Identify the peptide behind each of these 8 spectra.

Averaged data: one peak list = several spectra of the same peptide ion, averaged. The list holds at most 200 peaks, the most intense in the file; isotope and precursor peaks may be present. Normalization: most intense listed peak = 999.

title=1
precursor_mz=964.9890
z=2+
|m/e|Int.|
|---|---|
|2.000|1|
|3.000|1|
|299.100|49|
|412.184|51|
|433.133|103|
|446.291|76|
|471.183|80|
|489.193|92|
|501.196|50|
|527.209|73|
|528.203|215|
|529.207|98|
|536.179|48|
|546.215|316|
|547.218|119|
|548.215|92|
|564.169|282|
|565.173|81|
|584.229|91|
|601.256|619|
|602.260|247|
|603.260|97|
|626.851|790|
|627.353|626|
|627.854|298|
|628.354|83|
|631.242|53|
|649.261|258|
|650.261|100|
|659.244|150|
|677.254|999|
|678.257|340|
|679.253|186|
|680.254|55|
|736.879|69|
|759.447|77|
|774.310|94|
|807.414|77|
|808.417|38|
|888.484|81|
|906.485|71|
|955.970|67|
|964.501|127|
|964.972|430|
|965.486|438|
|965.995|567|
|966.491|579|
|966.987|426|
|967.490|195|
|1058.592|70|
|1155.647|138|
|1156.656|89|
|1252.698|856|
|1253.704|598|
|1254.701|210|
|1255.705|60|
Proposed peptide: EMLDGMPPGLEEALVLSK (90%)
Explained peaks: 677.254 = b6, 1252.698 = y12, 626.851 = y12²⁺, 627.353 = y12²⁺ iso1, 1253.704 = y12 iso1, 966.491 = precursor²⁺ iso3, 965.995 = precursor²⁺ iso2, 965.486 = precursor²⁺ iso1, 964.972 = precursor²⁺, 678.257 = b6 iso1, 546.215 = b5, 627.854 = y12²⁺ iso2, 649.261 = a6, 528.203 = b5-H2O, 1254.701 = y12 iso2, 679.253 = b6 iso2, 659.244 = b6-H2O, 1155.647 = y11, 547.218 = b5 iso1, 650.261 = a6 iso1, 529.207 = b5-H2O iso1, 774.310 = b7, 489.193 = b4, 1156.656 = y11 iso1, 628.354 = y12²⁺ iso3, 888.484 = y8, 471.183 = b4-H2O, 759.447 = y7, 446.291 = y4, 1058.592 = y10, 955.970 = precursor-H2O²⁺, 1255.705 = y12 iso3, 680.254 = b6 iso3

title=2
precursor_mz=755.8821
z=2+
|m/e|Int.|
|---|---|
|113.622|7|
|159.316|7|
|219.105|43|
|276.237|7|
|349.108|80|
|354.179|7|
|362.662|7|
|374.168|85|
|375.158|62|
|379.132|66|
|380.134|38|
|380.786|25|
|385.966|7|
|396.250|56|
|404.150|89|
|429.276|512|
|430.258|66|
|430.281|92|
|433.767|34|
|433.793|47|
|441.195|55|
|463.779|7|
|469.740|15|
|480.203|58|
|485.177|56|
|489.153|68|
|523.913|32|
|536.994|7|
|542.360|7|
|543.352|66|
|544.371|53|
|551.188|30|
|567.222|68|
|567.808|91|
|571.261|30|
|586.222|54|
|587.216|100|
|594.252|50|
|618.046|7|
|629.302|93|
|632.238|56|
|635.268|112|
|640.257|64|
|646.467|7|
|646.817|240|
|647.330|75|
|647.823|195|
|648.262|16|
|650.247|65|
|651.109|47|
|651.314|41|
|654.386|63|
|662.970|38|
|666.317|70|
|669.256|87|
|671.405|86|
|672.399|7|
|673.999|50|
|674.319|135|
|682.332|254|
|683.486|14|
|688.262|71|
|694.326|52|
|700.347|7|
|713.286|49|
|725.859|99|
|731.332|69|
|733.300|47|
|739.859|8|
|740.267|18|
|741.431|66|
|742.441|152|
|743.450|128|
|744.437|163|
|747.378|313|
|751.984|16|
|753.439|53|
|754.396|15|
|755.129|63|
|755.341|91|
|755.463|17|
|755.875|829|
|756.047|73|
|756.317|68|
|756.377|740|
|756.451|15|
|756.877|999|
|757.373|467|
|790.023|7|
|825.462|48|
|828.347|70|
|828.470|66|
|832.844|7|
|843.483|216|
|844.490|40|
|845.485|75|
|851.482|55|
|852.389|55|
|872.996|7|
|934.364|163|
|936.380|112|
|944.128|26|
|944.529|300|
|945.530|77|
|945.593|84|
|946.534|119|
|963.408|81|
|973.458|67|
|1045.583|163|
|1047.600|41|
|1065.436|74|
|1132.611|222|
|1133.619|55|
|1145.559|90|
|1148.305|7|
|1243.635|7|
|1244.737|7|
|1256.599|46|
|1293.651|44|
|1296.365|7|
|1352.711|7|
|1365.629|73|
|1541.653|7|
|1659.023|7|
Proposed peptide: FAC[Carbamidomethyl]STTTAELPGKK (99%)
Explained peaks: 756.877 = precursor²⁺ iso2, 755.875 = precursor²⁺, 756.377 = precursor²⁺ iso1, 429.276 = y4, 757.373 = precursor²⁺ iso3, 747.378 = precursor-NH3²⁺, 944.529 = y9, 682.332 = y13²⁺, 646.817 = y12²⁺, 1132.611 = y11, 843.483 = y8, 1045.583 = y10, 742.441 = y7, 674.319 = b13-NH3²⁺, 743.450 = y7 iso1, 430.281 = y4 iso1, 671.405 = y6, 349.108 = internal C[Carbamidomethyl]ST, 945.530 = y9 iso1, 567.222 = b5, 379.132 = b3, 650.247 = b6-H2O, 654.386 = y6-NH3, 396.250 = internal LPGK, 1133.619 = y11 iso1, 825.462 = y8-H2O, 219.105 = b2, 844.490 = y8 iso1, 542.360 = y5, 463.779 = y9-H2O²⁺, 672.399 = y6 iso1

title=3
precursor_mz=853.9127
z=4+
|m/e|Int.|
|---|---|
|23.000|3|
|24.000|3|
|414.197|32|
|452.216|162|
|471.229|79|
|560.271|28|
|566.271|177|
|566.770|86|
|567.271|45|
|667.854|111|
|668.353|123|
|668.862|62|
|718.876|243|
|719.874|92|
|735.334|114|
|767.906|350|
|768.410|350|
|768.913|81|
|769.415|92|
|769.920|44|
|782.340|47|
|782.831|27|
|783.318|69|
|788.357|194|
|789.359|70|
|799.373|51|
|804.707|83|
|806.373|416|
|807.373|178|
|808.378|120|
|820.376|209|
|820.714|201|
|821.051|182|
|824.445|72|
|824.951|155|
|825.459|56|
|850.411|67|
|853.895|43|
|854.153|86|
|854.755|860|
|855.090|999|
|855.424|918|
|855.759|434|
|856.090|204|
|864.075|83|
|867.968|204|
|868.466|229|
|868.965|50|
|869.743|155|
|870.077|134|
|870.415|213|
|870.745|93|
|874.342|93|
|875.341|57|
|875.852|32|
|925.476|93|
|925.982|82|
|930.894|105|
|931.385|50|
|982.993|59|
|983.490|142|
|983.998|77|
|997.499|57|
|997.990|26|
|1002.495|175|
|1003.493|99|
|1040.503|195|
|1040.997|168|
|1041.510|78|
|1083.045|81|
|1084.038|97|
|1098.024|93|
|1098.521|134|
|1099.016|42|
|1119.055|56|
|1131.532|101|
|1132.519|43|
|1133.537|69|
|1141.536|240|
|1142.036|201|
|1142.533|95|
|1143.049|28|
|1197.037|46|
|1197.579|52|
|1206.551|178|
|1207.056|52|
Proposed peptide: FSHVYTAPVESDDDDSIVTGAQLHVSSHGLTK (90%)
Explained peaks: 806.373 = b7, 767.906 = y15²⁺, 768.410 = y15²⁺ iso1, 1141.536 = y22²⁺, 868.466 = y17²⁺ iso1, 870.415 = y25³⁺ iso2, 867.968 = y17²⁺, 1142.036 = y22²⁺ iso1, 1040.503 = y20²⁺, 788.357 = b7-H2O, 807.373 = b7 iso1, 566.271 = b10²⁺, 1002.495 = b9, 1040.997 = y20²⁺ iso1, 452.216 = b8²⁺, 869.743 = y25³⁺, 1098.521 = y21²⁺ iso1, 870.077 = y25³⁺ iso1, 668.353 = y13²⁺ iso1, 808.378 = b7 iso2, 735.334 = b6, 667.854 = y13²⁺, 930.894 = b17-H2O²⁺, 1131.532 = b10, 1003.493 = b9 iso1, 1142.533 = y22²⁺ iso2, 874.342 = b16-H2O²⁺, 1098.024 = y21²⁺, 870.745 = y25³⁺ iso3, 925.476 = y18²⁺, 769.415 = y15²⁺ iso3, 854.153 = precursor⁴⁺ iso1, 566.770 = b10²⁺ iso1, 925.982 = y18²⁺ iso1, 768.913 = y15²⁺ iso2, 471.229 = b4, 1041.510 = y20²⁺ iso2, 824.445 = y16²⁺, 789.359 = b7-H2O iso1, 668.862 = y13²⁺ iso2, 982.993 = y19²⁺, 868.965 = y17²⁺ iso2, 931.385 = b17-H2O²⁺ iso1, 1197.037 = y23-H2O²⁺, 567.271 = b10²⁺ iso2, 1132.519 = y22-H2O²⁺, 853.895 = precursor⁴⁺, 1099.016 = y21²⁺ iso2, 1143.049 = y22²⁺ iso3

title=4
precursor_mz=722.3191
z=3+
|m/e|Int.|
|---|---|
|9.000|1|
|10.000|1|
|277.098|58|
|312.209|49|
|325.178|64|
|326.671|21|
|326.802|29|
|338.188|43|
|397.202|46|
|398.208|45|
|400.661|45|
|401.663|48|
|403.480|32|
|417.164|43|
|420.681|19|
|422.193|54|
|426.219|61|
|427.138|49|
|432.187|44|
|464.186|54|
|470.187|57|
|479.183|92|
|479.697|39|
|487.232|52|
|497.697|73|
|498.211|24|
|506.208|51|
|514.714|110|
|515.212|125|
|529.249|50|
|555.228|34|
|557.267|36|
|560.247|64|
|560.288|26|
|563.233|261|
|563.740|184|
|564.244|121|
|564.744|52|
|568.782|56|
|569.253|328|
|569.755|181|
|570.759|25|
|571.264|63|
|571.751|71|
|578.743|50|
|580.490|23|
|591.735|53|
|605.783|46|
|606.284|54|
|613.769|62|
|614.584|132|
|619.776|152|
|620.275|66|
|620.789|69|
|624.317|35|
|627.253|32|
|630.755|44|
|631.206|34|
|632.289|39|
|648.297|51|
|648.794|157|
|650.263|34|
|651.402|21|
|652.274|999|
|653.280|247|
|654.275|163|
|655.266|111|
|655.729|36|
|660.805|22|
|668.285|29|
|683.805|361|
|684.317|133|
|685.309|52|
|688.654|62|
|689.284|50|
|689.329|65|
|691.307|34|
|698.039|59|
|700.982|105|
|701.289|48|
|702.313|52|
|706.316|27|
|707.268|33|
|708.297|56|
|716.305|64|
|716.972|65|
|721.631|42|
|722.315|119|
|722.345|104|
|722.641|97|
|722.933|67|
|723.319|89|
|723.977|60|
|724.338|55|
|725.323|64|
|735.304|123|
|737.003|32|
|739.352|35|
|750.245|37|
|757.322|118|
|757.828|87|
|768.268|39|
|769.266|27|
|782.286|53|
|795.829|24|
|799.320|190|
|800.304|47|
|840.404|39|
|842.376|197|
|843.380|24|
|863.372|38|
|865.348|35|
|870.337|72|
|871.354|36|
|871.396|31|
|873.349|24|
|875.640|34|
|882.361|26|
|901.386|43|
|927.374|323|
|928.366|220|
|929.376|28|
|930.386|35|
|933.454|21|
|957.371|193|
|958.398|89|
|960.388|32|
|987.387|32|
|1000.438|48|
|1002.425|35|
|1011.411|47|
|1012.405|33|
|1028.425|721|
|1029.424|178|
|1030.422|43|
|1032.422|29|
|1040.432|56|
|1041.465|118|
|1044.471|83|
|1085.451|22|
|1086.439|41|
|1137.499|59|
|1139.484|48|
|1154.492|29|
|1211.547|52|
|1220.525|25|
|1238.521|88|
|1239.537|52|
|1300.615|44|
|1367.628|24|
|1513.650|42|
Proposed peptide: FIHEGEEDAPIGAM[Oxidation]PGC[Carbamidomethyl]YR (99%)
Explained peaks: 652.274 = y5, 1028.425 = b9, 683.805 = b13²⁺, 569.253 = y10²⁺, 927.374 = y8, 563.233 = b10²⁺, 653.280 = y5 iso1, 928.366 = y8 iso1, 842.376 = b7, 957.371 = b8, 799.320 = y6, 563.740 = b10²⁺ iso1, 569.755 = y10²⁺ iso1, 1029.424 = b9 iso1, 654.275 = y5 iso2, 619.776 = b11²⁺, 684.317 = b13²⁺ iso1, 515.212 = b9²⁺ iso1, 735.304 = y6-CH4SO, 564.244 = b10²⁺ iso2, 722.315 = precursor³⁺, 757.322 = b14²⁺, 514.714 = b9²⁺, 700.982 = precursor-CH4SO³⁺, 722.641 = precursor³⁺ iso1, 479.183 = b8²⁺, 1238.521 = b11, 757.828 = b14²⁺ iso1, 870.337 = y7, 620.275 = b11²⁺ iso1, 716.305 = precursor-H2O³⁺, 1137.499 = y10, 470.187 = b8-H2O²⁺, 1040.432 = y9, 464.186 = y8²⁺, 782.286 = y6-NH3, 564.744 = b10²⁺ iso3, 1239.537 = b11 iso1, 648.297 = b12²⁺, 1000.438 = y18-H2O²⁺, 397.202 = internal DAPI, 432.187 = y8-CH4SO²⁺, 338.188 = y2, 1030.422 = b9 iso2, 1513.650 = b14, 863.372 = y8-CH4SO, 871.354 = y7 iso1, 555.228 = y4, 929.376 = a8, 1220.525 = b11-H2O, 498.211 = y3, 843.380 = b7 iso1

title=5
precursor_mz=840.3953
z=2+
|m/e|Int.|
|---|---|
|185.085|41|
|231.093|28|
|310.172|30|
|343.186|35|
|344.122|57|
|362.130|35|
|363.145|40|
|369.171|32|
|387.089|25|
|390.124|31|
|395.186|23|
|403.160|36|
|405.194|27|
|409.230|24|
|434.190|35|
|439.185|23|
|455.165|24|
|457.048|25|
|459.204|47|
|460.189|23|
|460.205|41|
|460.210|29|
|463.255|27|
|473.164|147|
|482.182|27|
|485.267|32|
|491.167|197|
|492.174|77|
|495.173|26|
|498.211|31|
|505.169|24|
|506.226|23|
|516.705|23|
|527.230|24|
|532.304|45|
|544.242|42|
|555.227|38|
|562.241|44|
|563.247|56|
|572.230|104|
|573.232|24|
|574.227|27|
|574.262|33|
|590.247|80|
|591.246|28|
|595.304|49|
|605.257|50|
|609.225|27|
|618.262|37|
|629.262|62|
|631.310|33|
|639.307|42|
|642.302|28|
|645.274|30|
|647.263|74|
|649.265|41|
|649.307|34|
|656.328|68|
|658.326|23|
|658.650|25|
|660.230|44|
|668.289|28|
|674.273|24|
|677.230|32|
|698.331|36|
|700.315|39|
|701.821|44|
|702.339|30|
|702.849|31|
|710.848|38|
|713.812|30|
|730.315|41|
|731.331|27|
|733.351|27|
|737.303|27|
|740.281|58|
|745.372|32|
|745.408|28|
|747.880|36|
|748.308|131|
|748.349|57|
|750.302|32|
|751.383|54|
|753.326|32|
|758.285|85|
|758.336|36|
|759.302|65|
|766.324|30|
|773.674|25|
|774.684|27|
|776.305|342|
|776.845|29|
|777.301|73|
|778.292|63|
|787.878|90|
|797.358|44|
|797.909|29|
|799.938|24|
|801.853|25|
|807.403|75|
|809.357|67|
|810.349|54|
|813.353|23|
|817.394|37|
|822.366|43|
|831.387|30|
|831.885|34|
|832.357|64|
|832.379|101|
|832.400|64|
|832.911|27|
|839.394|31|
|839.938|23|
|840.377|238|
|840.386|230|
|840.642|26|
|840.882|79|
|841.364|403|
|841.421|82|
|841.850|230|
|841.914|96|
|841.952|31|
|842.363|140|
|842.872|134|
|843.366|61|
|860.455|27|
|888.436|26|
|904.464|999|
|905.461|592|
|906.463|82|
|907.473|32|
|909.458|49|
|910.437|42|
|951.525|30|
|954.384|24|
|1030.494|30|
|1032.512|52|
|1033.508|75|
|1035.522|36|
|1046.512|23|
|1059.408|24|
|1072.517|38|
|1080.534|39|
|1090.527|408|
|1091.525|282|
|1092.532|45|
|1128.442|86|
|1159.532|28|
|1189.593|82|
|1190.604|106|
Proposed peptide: EMTEVGEPPDALTYK (99%)
Explained peaks: 904.464 = y8, 905.461 = y8 iso1, 1090.527 = y10, 776.305 = b7, 1091.525 = y10 iso1, 840.386 = precursor²⁺, 491.167 = b4, 473.164 = b4-H2O, 748.308 = a7, 1190.604 = y11 iso1, 572.230 = b5-H2O, 758.285 = b7-H2O, 906.463 = y8 iso2, 1189.593 = y11, 590.247 = b5, 840.882 = precursor²⁺ iso1, 492.174 = b4 iso1, 807.403 = y7, 1033.508 = y9, 647.263 = b6, 777.301 = b7 iso1, 832.400 = precursor-H2O²⁺ iso2, 778.292 = b7 iso2, 344.122 = b3-H2O, 595.304 = y11²⁺, 1092.532 = y10 iso2, 562.241 = a5, 701.821 = y13-NH3²⁺, 1072.517 = y10-H2O, 362.130 = b3, 831.885 = precursor-H2O²⁺ iso1, 907.473 = y8 iso3, 831.387 = precursor-H2O²⁺, 310.172 = y2, 591.246 = b5 iso1, 231.093 = internal TE, 832.911 = precursor-H2O²⁺ iso3, 573.232 = b5-H2O iso1

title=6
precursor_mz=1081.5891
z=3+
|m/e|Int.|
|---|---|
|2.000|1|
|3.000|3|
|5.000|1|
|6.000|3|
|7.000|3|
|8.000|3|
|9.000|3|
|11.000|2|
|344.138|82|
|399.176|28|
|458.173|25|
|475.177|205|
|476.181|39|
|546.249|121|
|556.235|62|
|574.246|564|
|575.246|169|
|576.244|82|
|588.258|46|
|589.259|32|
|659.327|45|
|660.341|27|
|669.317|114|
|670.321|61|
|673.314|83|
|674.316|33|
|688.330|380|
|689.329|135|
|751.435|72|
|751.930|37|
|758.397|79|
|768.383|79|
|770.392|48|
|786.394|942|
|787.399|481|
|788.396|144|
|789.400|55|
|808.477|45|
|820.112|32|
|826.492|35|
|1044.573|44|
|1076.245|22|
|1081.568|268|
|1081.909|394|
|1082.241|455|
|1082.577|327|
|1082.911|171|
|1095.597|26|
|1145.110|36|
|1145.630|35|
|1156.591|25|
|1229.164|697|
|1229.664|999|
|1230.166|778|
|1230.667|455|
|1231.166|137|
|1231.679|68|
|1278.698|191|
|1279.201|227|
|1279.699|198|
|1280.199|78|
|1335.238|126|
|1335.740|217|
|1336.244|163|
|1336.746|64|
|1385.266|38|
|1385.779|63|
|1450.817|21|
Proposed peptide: EVDMVIVPATTGQMGVLPGHVATIAELKPGVL (90%)
Explained peaks: 1229.664 = y25²⁺ iso1, 786.394 = b7, 1230.166 = y25²⁺ iso2, 1229.164 = y25²⁺, 574.246 = b5, 787.399 = b7 iso1, 1230.667 = y25²⁺ iso3, 1082.241 = precursor³⁺ iso2, 1081.909 = precursor³⁺ iso1, 1082.577 = precursor³⁺ iso3, 1081.568 = precursor³⁺, 1279.201 = y26²⁺ iso1, 1335.740 = y27²⁺ iso1, 475.177 = b4, 1279.699 = y26²⁺ iso2, 1278.698 = y26²⁺, 575.246 = b5 iso1, 1336.244 = y27²⁺ iso2, 788.396 = b7 iso2, 1335.238 = y27²⁺, 546.249 = a5, 669.317 = b6-H2O, 344.138 = b3, 576.244 = b5 iso2, 758.397 = a7, 768.383 = b7-H2O, 1280.199 = y26²⁺ iso3, 751.435 = y15²⁺, 1336.746 = y27²⁺ iso3, 556.235 = b5-H2O, 670.321 = b6-H2O iso1, 789.400 = b7 iso3, 808.477 = y8-H2O, 476.181 = b4 iso1, 751.930 = y15²⁺ iso1, 1145.110 = y23²⁺, 1145.630 = y23²⁺ iso1, 826.492 = y8

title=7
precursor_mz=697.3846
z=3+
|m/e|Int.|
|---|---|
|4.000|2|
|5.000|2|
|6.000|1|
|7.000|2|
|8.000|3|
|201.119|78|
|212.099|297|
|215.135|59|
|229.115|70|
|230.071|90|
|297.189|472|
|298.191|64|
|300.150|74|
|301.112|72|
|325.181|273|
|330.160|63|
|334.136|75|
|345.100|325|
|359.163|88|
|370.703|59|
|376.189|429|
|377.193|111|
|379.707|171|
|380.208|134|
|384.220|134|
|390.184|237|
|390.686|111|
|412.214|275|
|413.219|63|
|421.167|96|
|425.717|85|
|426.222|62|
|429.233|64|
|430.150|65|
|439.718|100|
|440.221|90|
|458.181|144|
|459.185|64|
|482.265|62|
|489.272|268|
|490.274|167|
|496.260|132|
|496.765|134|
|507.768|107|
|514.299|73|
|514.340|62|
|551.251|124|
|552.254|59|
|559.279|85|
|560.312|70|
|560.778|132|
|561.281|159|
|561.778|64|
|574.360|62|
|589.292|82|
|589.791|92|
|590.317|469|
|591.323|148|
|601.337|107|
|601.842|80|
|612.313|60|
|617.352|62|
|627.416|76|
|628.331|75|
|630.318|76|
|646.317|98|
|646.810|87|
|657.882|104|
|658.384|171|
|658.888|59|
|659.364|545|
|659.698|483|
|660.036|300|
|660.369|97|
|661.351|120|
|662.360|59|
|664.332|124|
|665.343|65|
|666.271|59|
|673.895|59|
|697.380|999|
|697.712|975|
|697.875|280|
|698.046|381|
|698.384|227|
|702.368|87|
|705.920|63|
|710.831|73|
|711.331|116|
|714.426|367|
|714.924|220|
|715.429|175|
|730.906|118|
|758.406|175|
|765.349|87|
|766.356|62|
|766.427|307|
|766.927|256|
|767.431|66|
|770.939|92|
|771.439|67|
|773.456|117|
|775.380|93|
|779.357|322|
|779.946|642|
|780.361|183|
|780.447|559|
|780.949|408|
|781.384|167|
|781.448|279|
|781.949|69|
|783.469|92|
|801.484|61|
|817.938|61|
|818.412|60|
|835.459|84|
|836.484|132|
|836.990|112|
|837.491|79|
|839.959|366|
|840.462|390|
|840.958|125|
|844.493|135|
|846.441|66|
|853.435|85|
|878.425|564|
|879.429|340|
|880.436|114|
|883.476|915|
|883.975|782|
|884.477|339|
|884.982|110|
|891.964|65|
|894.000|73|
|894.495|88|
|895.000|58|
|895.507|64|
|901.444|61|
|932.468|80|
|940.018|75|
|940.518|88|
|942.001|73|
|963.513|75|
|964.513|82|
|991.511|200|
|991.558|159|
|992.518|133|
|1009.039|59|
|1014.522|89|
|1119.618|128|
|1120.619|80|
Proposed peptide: GGPISFADLIQFAAQSALKR (99%)
Explained peaks: 697.380 = precursor³⁺, 697.712 = precursor³⁺ iso1, 883.476 = y16²⁺, 883.975 = y16²⁺ iso1, 659.364 = y18³⁺, 659.698 = y18³⁺ iso1, 297.189 = a4, 840.462 = y15²⁺ iso1, 698.046 = precursor³⁺ iso2, 839.959 = y15²⁺, 884.477 = y16²⁺ iso2, 766.427 = y14²⁺, 660.036 = y18³⁺ iso2, 212.099 = b3, 412.214 = b5, 325.181 = b4, 766.927 = y14²⁺ iso1, 698.384 = precursor³⁺ iso3, 991.558 = y9, 844.493 = y8, 384.220 = a5, 1119.618 = y10, 840.958 = y15²⁺ iso2, 730.906 = y13²⁺, 773.456 = y7, 884.982 = y16²⁺ iso3, 660.369 = y18³⁺ iso3, 421.167 = internal SFAD, 940.518 = y17²⁺ iso1, 559.279 = b6, 1120.619 = y10 iso1, 630.318 = b7, 334.136 = internal FAD, 940.018 = y17²⁺, 300.150 = internal ADL, 560.312 = y10²⁺, 767.431 = y14²⁺ iso2, 298.191 = a4 iso1, 413.219 = b5 iso1, 574.360 = y5, 612.313 = b7-H2O

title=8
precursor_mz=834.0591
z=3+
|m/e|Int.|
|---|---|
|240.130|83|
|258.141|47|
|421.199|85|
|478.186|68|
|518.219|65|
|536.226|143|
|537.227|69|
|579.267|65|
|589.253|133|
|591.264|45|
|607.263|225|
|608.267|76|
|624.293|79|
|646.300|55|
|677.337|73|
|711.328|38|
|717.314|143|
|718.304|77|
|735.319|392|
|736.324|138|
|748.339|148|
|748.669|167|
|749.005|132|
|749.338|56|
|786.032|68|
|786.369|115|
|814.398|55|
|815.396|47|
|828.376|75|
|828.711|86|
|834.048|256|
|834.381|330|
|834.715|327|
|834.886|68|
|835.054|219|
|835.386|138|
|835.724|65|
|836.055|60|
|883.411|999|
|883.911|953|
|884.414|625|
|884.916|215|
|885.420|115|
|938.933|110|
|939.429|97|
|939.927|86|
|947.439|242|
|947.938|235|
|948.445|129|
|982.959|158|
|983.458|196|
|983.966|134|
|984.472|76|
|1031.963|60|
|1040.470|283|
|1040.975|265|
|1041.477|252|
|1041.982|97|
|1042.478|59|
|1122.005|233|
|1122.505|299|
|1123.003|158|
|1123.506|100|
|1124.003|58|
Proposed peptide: GSIYDAQPTFESYGVAHGSSDLAK (90%)
Explained peaks: 883.411 = y17²⁺, 883.911 = y17²⁺ iso1, 884.414 = y17²⁺ iso2, 735.319 = b7, 834.381 = precursor³⁺ iso1, 834.715 = precursor³⁺ iso2, 1122.505 = y21²⁺ iso1, 1040.470 = y20²⁺, 1040.975 = y20²⁺ iso1, 834.048 = precursor³⁺, 1041.477 = y20²⁺ iso2, 947.439 = y18²⁺, 947.938 = y18²⁺ iso1, 1122.005 = y21²⁺, 607.263 = b6, 835.054 = precursor³⁺ iso3, 884.916 = y17²⁺ iso3, 983.458 = y19²⁺ iso1, 748.669 = y21³⁺ iso1, 982.959 = y19²⁺, 1123.003 = y21²⁺ iso2, 748.339 = y21³⁺, 717.314 = b7-H2O, 536.226 = b5, 736.324 = b7 iso1, 983.966 = y19²⁺ iso2, 589.253 = b6-H2O, 749.005 = y21³⁺ iso2, 948.445 = y18²⁺ iso2, 786.369 = y22³⁺ iso1, 938.933 = y18-NH3²⁺, 1123.506 = y21²⁺ iso3, 939.429 = y18-NH3²⁺ iso1, 1041.982 = y20²⁺ iso3, 828.711 = precursor-NH3³⁺ iso1, 939.927 = y18-NH3²⁺ iso2, 421.199 = b4, 240.130 = b3-H2O, 608.267 = b6 iso1, 984.472 = y19²⁺ iso3, 828.376 = precursor-NH3³⁺, 677.337 = y7, 537.227 = b5 iso1, 478.186 = internal YDAQ, 786.032 = y22³⁺, 518.219 = b5-H2O, 579.267 = a6, 1031.963 = y20-NH3²⁺, 749.338 = y21³⁺ iso3, 646.300 = y13²⁺, 814.398 = y8, 815.396 = y8 iso1, 258.141 = b3

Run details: Derived from Zea mays. Precursors were fragmented using CID.